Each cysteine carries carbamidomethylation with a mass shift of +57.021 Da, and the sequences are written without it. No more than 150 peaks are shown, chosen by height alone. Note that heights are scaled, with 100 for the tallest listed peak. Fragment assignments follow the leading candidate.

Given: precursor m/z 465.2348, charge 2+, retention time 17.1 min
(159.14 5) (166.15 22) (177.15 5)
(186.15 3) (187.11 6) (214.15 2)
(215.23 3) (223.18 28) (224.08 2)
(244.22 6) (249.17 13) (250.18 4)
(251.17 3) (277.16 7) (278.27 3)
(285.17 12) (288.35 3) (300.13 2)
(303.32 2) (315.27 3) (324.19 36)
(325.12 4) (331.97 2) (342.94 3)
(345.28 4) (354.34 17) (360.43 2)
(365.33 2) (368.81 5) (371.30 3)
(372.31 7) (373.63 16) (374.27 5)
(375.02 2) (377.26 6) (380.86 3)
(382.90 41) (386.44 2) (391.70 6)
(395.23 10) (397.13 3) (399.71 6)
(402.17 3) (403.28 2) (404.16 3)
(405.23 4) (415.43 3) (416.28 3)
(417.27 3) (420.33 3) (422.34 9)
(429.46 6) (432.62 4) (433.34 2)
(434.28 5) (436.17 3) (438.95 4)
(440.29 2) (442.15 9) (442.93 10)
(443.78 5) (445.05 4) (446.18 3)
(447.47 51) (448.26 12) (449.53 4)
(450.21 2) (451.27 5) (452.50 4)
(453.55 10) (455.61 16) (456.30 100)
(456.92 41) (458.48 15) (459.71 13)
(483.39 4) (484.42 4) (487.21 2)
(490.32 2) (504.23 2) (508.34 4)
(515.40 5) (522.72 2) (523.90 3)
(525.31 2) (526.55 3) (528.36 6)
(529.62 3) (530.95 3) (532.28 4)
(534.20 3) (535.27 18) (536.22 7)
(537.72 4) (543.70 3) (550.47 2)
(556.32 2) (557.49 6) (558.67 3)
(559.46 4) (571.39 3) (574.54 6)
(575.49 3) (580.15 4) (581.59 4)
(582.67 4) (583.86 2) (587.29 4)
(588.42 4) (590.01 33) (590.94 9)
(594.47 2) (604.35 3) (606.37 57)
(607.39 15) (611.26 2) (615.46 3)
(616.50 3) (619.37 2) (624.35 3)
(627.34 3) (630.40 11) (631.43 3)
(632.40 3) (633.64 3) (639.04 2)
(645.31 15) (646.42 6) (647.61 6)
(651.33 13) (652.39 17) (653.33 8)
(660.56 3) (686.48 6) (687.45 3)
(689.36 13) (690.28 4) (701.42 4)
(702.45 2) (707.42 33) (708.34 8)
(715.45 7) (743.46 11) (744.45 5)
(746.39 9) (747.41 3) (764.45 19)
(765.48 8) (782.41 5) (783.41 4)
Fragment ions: y1 +F (166.15); y2 +G (223.18); y3 +T (324.19); y4 +A (395.23); y5 +L (508.34); y6 +H (645.31); y7 +H (782.41); b2 +FH (285.17); b3 +H (422.34); b4 +L (535.27); b5 +A (606.37); b6 +T (707.42); b6^2+ (354.34); b7 +G (764.45); b6-H2O (689.36); b7-H2O (746.39); b7^2+ or y7-H2O^2+ (382.90); precursor-H2O^2+ (456.30); b4 M+1 (536.22); b5 M+1 (607.39); y6 M+1 (646.42); b6-H2O M+1 (690.28); b6 M+1 (708.34); b7-H2O M+1 (747.41); b7 M+1 (765.48)
Proposed peptide: FHHLATGF (very strong)
Modifications: none | Calculated mass: 928.4555 Da | Backbone bonds with an ion: 7 of 7

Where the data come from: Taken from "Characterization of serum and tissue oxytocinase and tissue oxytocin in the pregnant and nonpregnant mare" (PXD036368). organism=Equus caballus. The enzyme used for digestion was trypsin. Which instrument? Orbitrap Fusion. MS2 resolution: low (0.5 m/z tolerance).